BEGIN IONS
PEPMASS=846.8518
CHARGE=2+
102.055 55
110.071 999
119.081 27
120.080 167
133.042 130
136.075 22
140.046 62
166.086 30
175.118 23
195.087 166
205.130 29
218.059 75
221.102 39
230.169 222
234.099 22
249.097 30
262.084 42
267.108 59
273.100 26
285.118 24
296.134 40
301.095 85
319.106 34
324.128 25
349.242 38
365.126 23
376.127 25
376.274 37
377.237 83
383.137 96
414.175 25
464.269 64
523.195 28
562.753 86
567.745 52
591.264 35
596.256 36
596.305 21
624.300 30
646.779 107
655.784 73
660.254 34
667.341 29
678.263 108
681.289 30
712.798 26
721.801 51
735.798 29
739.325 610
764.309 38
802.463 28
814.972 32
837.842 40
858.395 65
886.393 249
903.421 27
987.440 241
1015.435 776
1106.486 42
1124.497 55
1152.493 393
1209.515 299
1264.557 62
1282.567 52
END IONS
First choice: [TMT6plex]-FSC[Carbamidomethyl]DFEHGTC[Carbamidomethyl]GF
Match confidence: firm, 99%
Modifications: a TMT 6/10/11-plex tag on the N-terminus, carbamidomethylation on C3 and carbamidomethylation on C10 | Intensity explained: 88% | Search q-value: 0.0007 | Source protein: Trypsin-containing gene product B (trypsinB, A0A1T4JH32) | Organism: Nematostella vectensis | Measured neutral mass: 1691.689 Da | Cleavage: one end was not made by the enzyme | Order taken from the database: none
Assignments: 166.086 -> y1, 383.137 -> y3, 678.263 -> y6, 377.237 -> b1, 464.269 -> b2, 624.300 -> b3, 739.325 -> b4, 886.393 -> b5, 1015.435 -> b6, 1152.493 -> b7, 1209.515 -> b8, 655.784 -> b9^2, 735.798 -> b10^2, 764.309 -> b11^2, 365.126 -> y3-H2O, 523.195 -> y5-H2O, 660.254 -> y6-H2O, 567.745 -> b7-H2O^2, 596.256 -> b8-H2O^2, 646.779 -> b9-H2O^2, 349.242 -> a1, 596.305 -> a3, 858.395 -> a5, 987.440 -> a6, 1124.497 -> a7, 837.842 -> p-H2O^2, 195.087 -> int HG, 218.059 -> int C[Carbamidomethyl]G, 249.097 -> int EH-H2O, 262.084 -> int TC[Carbamidomethyl], 267.108 -> int EH, 296.134 -> int HGT, 301.095 -> int GTC[Carbamidomethyl]-H2O, 319.106 -> int GTC[Carbamidomethyl], 324.128 -> int EHG, 376.127 -> int GTC[Carbamidomethyl]G, 414.175 -> int FEH, 102.055 -> Imm-E, 110.071 -> Imm-H, 120.080 -> Imm-F, 133.042 -> Imm-C(cam), 230.169 -> intact tag

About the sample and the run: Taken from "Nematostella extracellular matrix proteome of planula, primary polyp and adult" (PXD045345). The analysed material came from Nematostella vectensis. Sample details: material: decellularized mesoglea (extracellular matrix). Proteins were digested with trypsin. Note that the instrument was Q Exactive.